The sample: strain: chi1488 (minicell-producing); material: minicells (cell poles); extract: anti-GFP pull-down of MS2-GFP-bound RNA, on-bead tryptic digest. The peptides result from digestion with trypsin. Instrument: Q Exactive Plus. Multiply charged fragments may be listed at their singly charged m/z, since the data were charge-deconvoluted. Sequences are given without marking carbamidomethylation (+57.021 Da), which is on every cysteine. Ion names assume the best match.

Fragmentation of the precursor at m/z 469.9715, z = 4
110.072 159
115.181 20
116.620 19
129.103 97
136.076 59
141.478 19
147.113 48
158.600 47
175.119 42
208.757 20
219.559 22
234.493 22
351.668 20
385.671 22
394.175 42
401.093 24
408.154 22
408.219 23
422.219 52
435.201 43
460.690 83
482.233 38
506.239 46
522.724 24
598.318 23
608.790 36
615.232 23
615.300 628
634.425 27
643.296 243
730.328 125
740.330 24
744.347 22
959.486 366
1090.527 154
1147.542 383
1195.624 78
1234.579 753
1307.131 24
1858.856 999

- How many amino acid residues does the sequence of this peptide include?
  17 amino acid residues.

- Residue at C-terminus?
  Arginine, i.e. R.

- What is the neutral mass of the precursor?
  It comes to 1875.857 Da, via (m/z − 1.00728) × 4.

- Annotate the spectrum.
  [(175.12, "y1"), (408.22, "y7(2+)"), (959.49, "y9"), (1090.53, "y10"), (1147.54, "y11"), (1234.58, "y12"), (435.20, "b3"), (506.24, "b4"), (643.30, "b5"), (730.33, "b6"), (394.18, "b7(2+)"), (608.79, "y12-H2O(2+)"), (522.72, "b10-H2O(2+)"), (615.30, "a5"), (110.07, "imm(H)"), (136.08, "imm(Y)")]

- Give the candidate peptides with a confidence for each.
  YRDAHSGMSGPNAAMRR
Assignment confidence: 0.99

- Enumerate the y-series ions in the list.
  y1, y7, y9, y10, y11 and y12.

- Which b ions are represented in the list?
  b3, b4, b5, b6 and b7.